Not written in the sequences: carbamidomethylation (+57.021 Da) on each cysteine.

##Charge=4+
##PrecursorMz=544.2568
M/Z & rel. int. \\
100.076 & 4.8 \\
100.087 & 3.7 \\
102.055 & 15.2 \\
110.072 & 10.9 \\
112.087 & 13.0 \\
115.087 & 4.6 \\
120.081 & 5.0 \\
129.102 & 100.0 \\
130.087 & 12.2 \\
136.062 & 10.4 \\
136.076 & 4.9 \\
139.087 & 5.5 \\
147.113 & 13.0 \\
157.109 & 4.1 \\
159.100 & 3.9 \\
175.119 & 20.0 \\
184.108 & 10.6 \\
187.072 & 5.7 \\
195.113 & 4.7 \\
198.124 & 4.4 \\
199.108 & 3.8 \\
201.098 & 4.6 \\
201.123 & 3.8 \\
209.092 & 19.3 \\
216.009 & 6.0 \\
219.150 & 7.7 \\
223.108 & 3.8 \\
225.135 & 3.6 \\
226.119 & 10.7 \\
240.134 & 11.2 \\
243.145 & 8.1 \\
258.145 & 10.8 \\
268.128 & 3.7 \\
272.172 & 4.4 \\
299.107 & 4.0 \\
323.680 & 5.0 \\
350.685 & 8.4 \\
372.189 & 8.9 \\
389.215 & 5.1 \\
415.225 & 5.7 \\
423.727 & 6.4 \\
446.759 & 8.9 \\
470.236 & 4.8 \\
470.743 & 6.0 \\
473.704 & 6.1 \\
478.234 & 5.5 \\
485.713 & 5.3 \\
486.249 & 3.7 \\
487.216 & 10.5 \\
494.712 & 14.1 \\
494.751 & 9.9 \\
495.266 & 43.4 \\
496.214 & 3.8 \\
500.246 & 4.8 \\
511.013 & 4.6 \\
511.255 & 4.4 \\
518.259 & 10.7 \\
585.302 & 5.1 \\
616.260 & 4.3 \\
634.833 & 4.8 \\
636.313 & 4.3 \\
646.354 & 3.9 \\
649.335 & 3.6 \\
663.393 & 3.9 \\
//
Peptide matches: no confident match

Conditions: The sample was taken from Homo sapiens. Spectrometer: Q Exactive HF.